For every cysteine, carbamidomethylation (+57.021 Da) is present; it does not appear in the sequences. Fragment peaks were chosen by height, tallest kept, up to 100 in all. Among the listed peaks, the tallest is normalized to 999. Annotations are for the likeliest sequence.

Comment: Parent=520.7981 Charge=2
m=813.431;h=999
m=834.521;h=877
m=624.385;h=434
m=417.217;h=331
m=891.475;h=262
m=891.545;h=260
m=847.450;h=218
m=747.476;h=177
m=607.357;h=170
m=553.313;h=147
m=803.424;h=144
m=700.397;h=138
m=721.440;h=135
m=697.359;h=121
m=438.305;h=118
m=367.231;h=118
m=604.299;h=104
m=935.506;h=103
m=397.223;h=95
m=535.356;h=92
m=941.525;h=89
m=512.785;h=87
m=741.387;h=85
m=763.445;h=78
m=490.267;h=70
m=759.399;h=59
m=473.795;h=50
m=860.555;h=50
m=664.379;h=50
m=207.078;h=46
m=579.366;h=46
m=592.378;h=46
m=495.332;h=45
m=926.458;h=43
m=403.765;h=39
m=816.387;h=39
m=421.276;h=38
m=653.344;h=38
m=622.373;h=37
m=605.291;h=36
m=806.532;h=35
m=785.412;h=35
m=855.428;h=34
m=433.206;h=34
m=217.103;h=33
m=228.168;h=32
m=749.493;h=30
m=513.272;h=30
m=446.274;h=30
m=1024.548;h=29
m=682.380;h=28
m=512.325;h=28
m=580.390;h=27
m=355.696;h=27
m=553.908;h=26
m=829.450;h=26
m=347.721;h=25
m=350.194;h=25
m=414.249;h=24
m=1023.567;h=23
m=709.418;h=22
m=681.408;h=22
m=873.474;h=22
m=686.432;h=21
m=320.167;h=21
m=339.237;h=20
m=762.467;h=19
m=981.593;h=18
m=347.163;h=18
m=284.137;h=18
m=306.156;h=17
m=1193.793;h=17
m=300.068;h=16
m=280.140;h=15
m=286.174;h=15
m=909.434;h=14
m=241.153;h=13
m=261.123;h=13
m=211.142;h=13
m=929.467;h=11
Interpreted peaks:
- y2, 207.078
- b2-NH3, 211.142
- b2, 228.168
- internal-WP, 284.137
- y3, 320.167
- internal-KPI, 339.237
- internal-PIW, 397.223
- y4, 417.217
- b4-NH3, 421.276
- b4, 438.305
- b8++, 446.274
- b5-NH3, 607.357
- b5, 624.385
- internal-PIWPIG, 664.379
- b6, 721.440
- a7, 806.532
- y7, 813.431
- b7, 834.521
- b8, 891.545
- y8, 941.525
Shortlist:
1) VKPIWPIGM: 0.99
Mods: none
Elemental formula: C51H81N11O10S
Calculated mass: 1039.5889 Da
Cleavages seen: 7 of 8
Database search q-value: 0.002
Taxon: Mus musculus
Observed mass: 1039.582 Da
Cleavage: one end was not made by the enzyme
Residues whose order the peaks leave open: P3-I4

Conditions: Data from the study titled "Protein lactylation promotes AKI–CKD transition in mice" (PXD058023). The specimen is from Mus musculus. Sample conditions: material: kidney. Protein digestion was performed with trypsin. The experiment used timsTOF Pro as its mass spectrometer. Note that fragments of known charge are reported as if singly charged.